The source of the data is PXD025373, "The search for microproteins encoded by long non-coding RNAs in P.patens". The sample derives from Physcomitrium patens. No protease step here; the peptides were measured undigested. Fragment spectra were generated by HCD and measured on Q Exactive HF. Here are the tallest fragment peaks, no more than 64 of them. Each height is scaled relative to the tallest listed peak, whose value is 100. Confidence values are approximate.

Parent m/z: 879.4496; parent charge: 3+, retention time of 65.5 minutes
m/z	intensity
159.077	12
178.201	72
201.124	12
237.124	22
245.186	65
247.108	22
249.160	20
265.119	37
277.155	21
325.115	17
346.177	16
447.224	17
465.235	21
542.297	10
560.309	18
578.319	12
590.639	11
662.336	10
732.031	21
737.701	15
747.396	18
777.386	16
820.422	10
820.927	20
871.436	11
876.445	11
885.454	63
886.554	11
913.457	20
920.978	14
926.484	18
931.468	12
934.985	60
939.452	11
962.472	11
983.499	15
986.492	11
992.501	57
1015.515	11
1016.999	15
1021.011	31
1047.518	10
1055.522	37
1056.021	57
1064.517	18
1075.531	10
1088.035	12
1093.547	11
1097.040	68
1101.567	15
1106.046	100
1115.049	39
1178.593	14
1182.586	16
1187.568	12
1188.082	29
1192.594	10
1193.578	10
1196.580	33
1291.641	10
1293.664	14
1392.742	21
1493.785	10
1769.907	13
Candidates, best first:
1. YTVTLKTKDAGDVTFEVDGSTYIL 0.99
Modifications: none
Molecular formula: C119H186N26O41
Precursor mass error: +0.0 ppm
Explained intensity: 62%
Bonds covered: 14 of 23
Protein match: Ferredoxin (LOC112279979, A0A2K1KVH3)
Location: 58-81
Organism: Physcomitrium patens
Residues whose order the peaks leave open: Y1-T2, V3-T4, K6-D12
Matched peaks: 201.12 -> int. TV, 237.12 -> a2, 245.19 -> y2, 247.11 -> b2-H2O, 249.16 -> int. YI-CO, 265.12 -> b2, 277.16 -> int. YI, 346.18 -> b3-H2O, 447.22 -> b4-H2O, 465.24 -> b4, 560.31 -> b5-H2O, 578.32 -> b5, 747.40 -> b14(2+), 820.93 -> b15(2+), 876.45 -> b16-H2O(2+), 885.45 -> b16(2+), 934.99 -> b17(2+), 983.50 -> b18-H2O(2+), 992.50 -> b18(2+), 1021.01 -> b19(2+), 1055.52 -> b20-H2O(2+), 1056.02 -> b20-NH3(2+), 1064.52 -> b20(2+), 1106.05 -> b21-H2O(2+), 1115.05 -> b21(2+), 1187.57 -> b22-H2O(2+), 1196.58 -> b22(2+), 1293.66 -> b12, 1392.74 -> b13, 1493.79 -> b14, 1769.91 -> b16